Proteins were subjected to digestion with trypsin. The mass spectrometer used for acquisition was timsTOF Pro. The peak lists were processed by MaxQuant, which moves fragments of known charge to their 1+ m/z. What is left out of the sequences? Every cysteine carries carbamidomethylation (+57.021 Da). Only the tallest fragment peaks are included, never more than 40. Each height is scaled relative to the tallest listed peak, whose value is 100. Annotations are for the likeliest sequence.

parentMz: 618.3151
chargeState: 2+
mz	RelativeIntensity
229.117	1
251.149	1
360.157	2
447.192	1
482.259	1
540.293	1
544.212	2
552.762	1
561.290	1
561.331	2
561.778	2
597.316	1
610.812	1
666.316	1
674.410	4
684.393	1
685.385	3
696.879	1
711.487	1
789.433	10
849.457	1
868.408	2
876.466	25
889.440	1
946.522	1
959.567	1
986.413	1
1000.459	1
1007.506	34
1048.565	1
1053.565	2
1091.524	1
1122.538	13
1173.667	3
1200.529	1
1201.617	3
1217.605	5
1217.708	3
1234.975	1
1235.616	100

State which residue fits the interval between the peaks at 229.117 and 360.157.
The spacing of 131.040 matches methionine (M), whose residue mass is 131.040.

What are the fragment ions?
prec at 1235.62 | y8 at 1007.51 | y7 at 876.47 | y9 at 1122.54 | y6 at 789.43 | y5 at 674.41 | y4 at 561.33 | y9^2 at 561.78 | b5-H2O at 544.21 | b3 at 360.16 | b2 at 229.12 | y9-H2O^2 at 552.76 | b7 at 889.44 | b4 at 447.19

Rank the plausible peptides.
LDMSDLK[hydroxyisobutyryl]AEK 90%